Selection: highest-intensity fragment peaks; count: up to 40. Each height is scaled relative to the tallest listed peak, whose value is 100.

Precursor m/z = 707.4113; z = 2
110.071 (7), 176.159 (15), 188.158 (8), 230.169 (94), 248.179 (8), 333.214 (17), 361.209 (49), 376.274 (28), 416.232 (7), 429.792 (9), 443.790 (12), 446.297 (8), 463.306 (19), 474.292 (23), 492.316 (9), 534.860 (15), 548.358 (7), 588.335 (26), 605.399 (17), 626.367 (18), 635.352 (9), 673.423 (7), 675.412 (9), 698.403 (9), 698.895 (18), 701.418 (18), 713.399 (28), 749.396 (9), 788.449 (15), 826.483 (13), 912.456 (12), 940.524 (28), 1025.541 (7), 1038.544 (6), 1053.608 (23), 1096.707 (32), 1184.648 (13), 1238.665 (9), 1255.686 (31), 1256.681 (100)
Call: (tmt)-MINLSYSK(tmt) (99%)
Modifications: a TMT 6/10/11-plex tag on the N-terminus and a TMT 6/10/11-plex tag on K8 | Precursor mass error: -1.6 ppm | Share of listed intensity explained: 56% | Bond coverage: 7 of 7 | Protein match: 26S proteasome regulatory subunit RPN3 (NEMVEDRAFT_v1g233482, A7SQQ7) | Observed mass: 1412.808 Da | Stretches of unproven order: none
Matched peaks: 230.169 tag ion, 333.214 a1, 361.209 b1, 376.274 y1, 446.297 a2, 463.306 y2, 474.292 b2, 588.335 b3, 626.367 y3, 673.423 a4, 698.403 precursor-H2O^2, 698.895 precursor-NH3^2, 701.418 b4, 713.399 y4, 788.449 b5, 826.483 y5, 940.524 y6, 1038.544 b7, 1053.608 y7

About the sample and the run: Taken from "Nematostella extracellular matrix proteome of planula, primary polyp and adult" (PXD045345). Organism of origin: Nematostella vectensis. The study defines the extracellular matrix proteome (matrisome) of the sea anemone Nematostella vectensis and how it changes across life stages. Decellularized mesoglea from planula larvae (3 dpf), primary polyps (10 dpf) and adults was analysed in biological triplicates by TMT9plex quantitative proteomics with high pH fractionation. The sample: material: decellularized mesoglea (extracellular matrix). The proteins underwent trypsin digestion. Spectra from Q Exactive.